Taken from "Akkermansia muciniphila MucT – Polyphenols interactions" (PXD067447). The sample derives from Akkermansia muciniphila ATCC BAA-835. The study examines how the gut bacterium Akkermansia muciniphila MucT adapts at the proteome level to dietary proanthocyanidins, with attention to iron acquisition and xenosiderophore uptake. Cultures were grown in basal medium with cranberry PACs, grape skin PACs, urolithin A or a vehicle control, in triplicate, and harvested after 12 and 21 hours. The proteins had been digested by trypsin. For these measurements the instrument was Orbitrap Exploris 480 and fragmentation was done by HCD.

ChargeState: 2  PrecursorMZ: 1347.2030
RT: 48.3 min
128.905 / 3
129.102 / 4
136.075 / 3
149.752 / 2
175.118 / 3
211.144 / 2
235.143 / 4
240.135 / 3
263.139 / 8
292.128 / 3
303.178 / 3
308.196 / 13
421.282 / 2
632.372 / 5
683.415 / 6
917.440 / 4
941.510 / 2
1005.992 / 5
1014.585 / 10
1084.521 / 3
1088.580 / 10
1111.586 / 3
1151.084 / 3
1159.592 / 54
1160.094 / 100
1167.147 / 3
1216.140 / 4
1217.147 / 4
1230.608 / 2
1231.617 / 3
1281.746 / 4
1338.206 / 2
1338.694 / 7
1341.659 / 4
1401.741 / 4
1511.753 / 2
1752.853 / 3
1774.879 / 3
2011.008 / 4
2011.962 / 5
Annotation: 136.075 [imm(Y)]; 175.118 [y1]; 211.144 [internal LP]; 235.143 [a2]; 263.139 [b2]; 308.196 [internal LPP]; 421.282 [internal LPPL]; 632.372 [y5]; 683.415 [b6]; 1005.992 [y17 2+]; 1014.585 [b9]; 1088.580 [y9]; 1151.084 [b20-H2O 2+]; 1159.592 [y20 2+]; 1160.094 [b20 2+]; 1216.140 [y21 2+]; 1338.206 [precursor-H2O 2+]; 1338.694 [precursor-NH3 2+]; 1401.741 [y12]; 2011.008 [y17]
Candidate sequences:
  YVLPPLPYAYDALEPMLDEKTVR (prob. 0.90)
Mods: none | Molecular formula: C126H193N27O36S | Calculated monoisotopic mass: 2692.3822 Da | Explained intensity: 80% | Cleavages seen: 9 of 22 | Stretches of unproven order: Y1-V2, P4-L6, P7-A9, Y10-D11, A12-E14, P15-D18, E19-K20, T21-V22